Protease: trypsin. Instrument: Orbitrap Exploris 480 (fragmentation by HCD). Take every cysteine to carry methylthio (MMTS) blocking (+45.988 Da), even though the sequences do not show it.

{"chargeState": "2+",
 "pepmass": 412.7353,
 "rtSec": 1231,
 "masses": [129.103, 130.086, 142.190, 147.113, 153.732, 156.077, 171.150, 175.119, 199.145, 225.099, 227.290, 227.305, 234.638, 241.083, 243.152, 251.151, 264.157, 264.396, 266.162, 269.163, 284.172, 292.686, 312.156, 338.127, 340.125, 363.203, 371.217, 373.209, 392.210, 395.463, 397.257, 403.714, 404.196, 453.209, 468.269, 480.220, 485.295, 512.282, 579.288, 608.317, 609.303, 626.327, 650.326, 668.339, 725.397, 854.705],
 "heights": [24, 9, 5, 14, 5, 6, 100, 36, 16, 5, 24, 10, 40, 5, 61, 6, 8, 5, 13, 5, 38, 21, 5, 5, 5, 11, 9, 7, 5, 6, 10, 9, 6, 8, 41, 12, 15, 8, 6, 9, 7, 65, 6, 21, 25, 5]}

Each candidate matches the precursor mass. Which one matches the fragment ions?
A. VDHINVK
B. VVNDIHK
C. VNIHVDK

Result: B, VVNDIHK.

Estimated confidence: secure
Fragment assignments: 147.113 [y1]; 284.172 [y2]; 397.257 [y3]; 512.282 [y4]; 626.327 [y5]; 725.397 [y6]; 363.203 [y6^2+]; 199.145 [b2]; 129.103 [y1-18]; 130.086 [y1-17]; 266.162 [y2-18]; 608.317 [y5-18]; 609.303 [y5-17]; 171.150 [a2]; 251.151 [int. IH]; 480.220 [int. NDIH]